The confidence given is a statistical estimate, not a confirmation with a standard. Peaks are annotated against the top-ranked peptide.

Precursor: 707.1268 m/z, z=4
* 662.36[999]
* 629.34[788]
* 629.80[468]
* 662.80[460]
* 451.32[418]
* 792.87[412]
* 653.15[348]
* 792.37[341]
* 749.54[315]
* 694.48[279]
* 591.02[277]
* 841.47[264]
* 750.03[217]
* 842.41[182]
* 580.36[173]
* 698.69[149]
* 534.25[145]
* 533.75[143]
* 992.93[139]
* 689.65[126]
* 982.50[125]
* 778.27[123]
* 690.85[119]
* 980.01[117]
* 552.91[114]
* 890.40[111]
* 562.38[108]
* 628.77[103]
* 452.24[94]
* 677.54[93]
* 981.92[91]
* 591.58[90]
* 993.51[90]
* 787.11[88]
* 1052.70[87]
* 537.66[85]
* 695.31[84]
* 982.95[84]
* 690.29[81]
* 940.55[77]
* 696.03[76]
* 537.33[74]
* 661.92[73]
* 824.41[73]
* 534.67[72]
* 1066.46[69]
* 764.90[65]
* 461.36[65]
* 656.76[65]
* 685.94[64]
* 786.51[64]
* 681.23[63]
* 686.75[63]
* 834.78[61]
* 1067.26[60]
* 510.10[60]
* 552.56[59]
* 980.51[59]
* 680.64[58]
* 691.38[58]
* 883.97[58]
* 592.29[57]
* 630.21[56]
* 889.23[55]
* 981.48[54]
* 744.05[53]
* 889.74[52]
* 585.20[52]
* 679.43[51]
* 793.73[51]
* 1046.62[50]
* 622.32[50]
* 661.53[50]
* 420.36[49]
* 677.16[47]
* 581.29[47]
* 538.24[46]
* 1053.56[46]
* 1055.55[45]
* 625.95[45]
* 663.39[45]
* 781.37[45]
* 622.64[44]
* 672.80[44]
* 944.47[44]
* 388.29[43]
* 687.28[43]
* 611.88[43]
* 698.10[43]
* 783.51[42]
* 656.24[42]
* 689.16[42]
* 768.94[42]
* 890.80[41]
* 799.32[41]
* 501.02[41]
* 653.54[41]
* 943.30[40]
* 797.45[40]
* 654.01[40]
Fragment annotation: 420.36 (b1); 451.32 (y1); 452.24 (y1 isotope); 552.91 (b8 3+); 562.38 (y2-H2O); 580.36 (y2); 581.29 (y2 isotope); 629.34 (b10 3+); 662.36 (b11 3+); 694.48 (y3); 695.31 (y3 isotope); 749.54 (b13 3+); 792.87 (b14 3+); 841.47 (y4); 842.41 (y4 isotope); 940.55 (y5); 992.93 (b11 2+); 1055.55 (y6)
Leading candidate: [TMTpro]-DVYK[TMTpro]EHFQDDVFNEK[TMTpro]
Match confidence: very strong
Elemental formula: C110[13C]21H196N24[15N]6O38 | Calculated monoisotopic mass: 2824.4853 Da | Precursor mass error: -2.6 ppm | Explained intensity: 39% | Cleavages seen: 8 of 14 | Taxon: Homo sapiens | Measured neutral mass: 2824.478 Da

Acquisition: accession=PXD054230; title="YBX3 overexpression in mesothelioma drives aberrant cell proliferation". This sample is of Homo sapiens origin. Experimental condition: material: cultured cells; mixed conditions: mesothelioma patient-derived cell lines 7T, 8T, 13T and healthy primary control cells. Digest: trypsin. Setup: Orbitrap Fusion Lumos, CID. Fragment masses are of low resolution, good to about 0.5 m/z.